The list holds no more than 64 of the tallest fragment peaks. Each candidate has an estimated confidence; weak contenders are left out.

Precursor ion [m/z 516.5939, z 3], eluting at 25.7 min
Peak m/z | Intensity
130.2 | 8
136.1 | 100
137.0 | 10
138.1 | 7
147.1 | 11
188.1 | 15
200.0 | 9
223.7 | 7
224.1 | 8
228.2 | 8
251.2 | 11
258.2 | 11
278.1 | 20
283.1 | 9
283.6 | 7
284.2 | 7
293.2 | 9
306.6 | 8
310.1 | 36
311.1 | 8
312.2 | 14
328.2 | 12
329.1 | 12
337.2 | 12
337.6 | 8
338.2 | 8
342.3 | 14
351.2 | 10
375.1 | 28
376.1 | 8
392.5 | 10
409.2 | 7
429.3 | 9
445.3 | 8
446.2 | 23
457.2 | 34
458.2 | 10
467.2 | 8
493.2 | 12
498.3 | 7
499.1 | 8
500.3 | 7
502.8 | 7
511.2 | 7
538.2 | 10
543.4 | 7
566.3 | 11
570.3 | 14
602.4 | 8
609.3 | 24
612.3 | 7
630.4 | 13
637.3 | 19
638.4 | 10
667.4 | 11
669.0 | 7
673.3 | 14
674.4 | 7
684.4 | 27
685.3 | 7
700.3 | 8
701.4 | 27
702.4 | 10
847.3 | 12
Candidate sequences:
1. AM(ox)RAPSAYNLFYK (very strong, 99%)
Modifications: oxidation on M2; Formula: C71H106N18O19S; Theoretical neutral mass: 1546.7602 Da; Share of listed intensity explained: 49%; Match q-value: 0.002; Protein match: HMG box domain-containing protein (CHLRE_16g672300v5, A8J3F0); Residues: 62-74; Species: Chlamydomonas reinhardtii; Residues the ladder does not order: M2-R3, P5-S6
Ion assignments: [(147.1, "y1"), (310.1, "y2"), (457.2, "y3"), (570.3, "y4"), (684.4, "y5"), (493.2, "y12³⁺"), (375.1, "b3"), (188.1, "b3²⁺"), (446.2, "b4"), (223.7, "b4²⁺"), (630.4, "b6"), (351.2, "b7²⁺"), (612.3, "b6-H2O"), (342.3, "b7-H2O²⁺"), (701.4, "b7 or b12²⁺"), (847.3, "y6 or b8-NH3"), (136.1, "imm Y"), (376.1, "b3 iso1"), (458.2, "y3 iso1"), (685.3, "y5 iso1")]

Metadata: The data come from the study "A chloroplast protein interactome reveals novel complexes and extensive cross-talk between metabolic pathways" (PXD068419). Sample source (organism): Chlamydomonas reinhardtii. Cryo-ground cells, digitonin solubilization, anti-FLAG magnetic bead pull-down with 3xFLAG peptide elution, short SDS-PAGE, in-gel trypsin digestion; nanoLC C18 30-min gradient, Orbitrap Fusion Lumos DDA positive mode, HCD ion-trap MS2. The sample: material: cells; genotype: expressing Venus-3xFLAG-tagged chloroplast protein; treatment: anti-FLAG affinity purification; medium: TP medium, air bubbling, 150 umol photons m-2 s-1 light; extract: FLAG pull-down eluate, in-gel tryptic digest. The protease here was trypsin. Mass spectrometer used: Orbitrap Fusion Lumos. Low-resolution MS/MS; allow 0.5 m/z on fragment masses.